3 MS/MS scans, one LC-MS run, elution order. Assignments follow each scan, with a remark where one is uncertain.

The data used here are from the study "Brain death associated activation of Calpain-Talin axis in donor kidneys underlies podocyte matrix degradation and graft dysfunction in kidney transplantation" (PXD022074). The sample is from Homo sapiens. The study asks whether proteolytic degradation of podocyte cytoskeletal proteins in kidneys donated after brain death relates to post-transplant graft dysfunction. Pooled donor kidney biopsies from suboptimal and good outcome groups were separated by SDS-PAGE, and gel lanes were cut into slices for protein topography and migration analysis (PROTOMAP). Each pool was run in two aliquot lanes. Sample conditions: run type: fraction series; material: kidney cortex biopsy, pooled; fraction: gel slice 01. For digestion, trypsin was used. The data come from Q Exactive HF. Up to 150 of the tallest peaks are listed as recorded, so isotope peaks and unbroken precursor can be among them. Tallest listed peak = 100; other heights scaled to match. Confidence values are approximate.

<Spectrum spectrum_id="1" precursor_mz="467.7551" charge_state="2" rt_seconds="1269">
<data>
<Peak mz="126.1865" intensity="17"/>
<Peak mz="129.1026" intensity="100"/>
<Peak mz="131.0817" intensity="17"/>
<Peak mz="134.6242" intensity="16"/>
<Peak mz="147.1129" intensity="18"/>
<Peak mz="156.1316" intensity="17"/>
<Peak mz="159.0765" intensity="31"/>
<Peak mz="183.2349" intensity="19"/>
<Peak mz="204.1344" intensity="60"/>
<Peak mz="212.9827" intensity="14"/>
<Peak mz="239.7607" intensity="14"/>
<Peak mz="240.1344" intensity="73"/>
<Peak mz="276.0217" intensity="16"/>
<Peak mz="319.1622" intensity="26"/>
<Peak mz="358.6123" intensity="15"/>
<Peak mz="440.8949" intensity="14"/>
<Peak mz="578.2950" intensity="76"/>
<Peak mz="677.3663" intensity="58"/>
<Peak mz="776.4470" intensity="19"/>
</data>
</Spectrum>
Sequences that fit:
1. GTVVMKDGK (0.99)
Ions assigned: 129.1026 is y(1)-H2O; 131.0817 is a(2); 147.1129 is y(1); 159.0765 is b(2); 204.1344 is y(2); 240.1344 is b(3)-H2O; 319.1622 is y(3); 578.2950 is y(5); 677.3663 is y(6)

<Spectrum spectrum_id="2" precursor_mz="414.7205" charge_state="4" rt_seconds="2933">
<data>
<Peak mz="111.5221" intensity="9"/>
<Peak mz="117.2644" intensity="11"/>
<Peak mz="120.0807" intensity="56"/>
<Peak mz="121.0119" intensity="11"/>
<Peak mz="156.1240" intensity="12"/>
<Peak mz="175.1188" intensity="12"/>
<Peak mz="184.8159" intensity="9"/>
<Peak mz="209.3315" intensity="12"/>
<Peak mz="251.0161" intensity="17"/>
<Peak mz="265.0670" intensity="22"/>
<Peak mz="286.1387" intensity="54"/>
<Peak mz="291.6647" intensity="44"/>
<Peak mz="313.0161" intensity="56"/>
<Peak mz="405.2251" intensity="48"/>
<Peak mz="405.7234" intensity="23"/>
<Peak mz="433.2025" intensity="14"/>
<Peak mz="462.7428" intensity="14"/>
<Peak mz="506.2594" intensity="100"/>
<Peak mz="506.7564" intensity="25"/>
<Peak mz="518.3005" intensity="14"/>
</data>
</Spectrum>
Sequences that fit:
1. LDGLFVSDLNGGHRR (0.90)
Ions assigned: 120.0807 is Imm-F; 175.1188 is y(1); 286.1387 is b(3); 291.6647 is y(5)^2; 405.2251 is y(7)^2; 405.7234 is y(7)^2 M+1; 462.7428 is y(8)^2; 506.2594 is y(9)^2; 506.7564 is y(9)^2 M+1

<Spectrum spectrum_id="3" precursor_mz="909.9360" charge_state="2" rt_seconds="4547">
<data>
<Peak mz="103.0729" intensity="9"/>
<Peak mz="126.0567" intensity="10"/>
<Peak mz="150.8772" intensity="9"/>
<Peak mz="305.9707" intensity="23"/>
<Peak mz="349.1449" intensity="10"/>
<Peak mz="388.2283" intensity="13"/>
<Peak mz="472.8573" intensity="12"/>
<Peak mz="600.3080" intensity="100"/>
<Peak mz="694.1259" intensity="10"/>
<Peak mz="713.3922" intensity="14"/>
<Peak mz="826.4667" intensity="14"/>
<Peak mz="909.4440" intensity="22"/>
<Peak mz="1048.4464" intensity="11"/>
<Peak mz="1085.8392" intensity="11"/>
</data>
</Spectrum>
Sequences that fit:
1. ADDKVAILTDDEEEQK (0.60)
Ions assigned: 600.3080 is b(6); 713.3922 is b(7); 826.4667 is b(8)